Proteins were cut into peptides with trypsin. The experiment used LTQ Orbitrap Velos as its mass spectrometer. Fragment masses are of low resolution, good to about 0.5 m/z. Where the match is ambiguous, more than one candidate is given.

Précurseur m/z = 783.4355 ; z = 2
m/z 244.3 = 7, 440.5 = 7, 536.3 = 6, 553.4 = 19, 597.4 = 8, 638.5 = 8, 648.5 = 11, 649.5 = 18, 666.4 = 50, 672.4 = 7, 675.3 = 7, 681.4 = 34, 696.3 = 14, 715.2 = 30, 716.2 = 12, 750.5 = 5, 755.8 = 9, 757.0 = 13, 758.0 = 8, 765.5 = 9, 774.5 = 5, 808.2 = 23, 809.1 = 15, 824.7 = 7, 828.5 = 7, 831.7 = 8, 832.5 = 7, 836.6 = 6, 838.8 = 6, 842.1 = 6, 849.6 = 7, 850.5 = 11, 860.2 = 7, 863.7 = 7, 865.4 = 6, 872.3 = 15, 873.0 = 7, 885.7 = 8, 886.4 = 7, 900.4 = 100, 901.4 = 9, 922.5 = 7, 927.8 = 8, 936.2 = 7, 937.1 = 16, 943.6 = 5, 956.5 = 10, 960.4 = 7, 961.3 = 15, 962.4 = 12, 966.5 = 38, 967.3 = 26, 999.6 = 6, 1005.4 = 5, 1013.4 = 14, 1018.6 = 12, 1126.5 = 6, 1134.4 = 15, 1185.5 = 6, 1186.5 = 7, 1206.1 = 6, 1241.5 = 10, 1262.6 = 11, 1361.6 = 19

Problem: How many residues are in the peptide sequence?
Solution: It contains 13 residues.

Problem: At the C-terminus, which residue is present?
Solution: Tryptophan, i.e. W.

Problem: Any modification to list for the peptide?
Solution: No modifications to list.

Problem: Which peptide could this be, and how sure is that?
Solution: NPLDLIPELEKVW (confident, 99%)

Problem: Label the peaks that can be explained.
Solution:
900.4: y7+
666.4: b6+
681.4: b12++
553.4: b5+
1361.6: b12+
1134.4: b10+
1013.4: y8+
1262.6: b11+
1241.5: y10+
901.4: y7+ 13C
1126.5: y9+
536.3: b5-NH3+
774.5: parent-H2O++
1005.4: b9+

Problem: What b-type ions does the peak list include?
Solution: b5, b6, b9, b10, b11 and b12.

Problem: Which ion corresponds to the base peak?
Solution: The ion observed at m/z 900.4 is y7+. It represents the last 7 residues (PELEKVW), charge 1+.

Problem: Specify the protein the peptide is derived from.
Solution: Glutathione peroxidase (BEMITA_LOCUS8118, A0A9P0AE20), residues 200 to 212.